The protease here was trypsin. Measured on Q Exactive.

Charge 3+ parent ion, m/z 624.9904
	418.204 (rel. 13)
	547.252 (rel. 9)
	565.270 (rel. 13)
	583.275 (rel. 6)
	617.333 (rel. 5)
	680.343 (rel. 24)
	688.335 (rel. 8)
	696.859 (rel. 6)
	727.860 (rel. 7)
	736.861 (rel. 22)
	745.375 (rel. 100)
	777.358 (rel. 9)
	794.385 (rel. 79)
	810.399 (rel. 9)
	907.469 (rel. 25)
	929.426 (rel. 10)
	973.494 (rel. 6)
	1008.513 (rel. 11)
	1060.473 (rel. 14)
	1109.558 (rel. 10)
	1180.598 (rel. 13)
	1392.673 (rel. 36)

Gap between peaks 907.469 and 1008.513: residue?
The distance between the peaks is 101.044, which fits the residue mass of threonine (T), 101.048.

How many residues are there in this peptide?
17 residues long.

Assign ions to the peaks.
{"y3 +ENR": 418.204, "y5 +YV": 680.343, "y6 +N": 794.385, "y7 +L": 907.469, "y8 +T": 1008.513, "y9 +T": 1109.558, "y10 +A": 1180.598, "y12 +PD": 1392.673, "y13^2+ +P": 745.375, "y6-NH3": 777.358, "y12-NH3^2+": 688.335, "y13-NH3^2+": 736.861, "PPDATT internal": 583.275}

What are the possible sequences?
{"NGVIPPDATTLNYVENR": "99%"}

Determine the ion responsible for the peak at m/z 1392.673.
The peak at m/z 1392.673 is assigned to y12, which represents the last 12 residues (PDATTLNYVENR), charge 1+.

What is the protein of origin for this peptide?
3-isopropylmalate dehydratase large subunit, chloroplastic (IIL1, Q94AR8), residues 301 to 317; number of other genes with the same peptide: 2.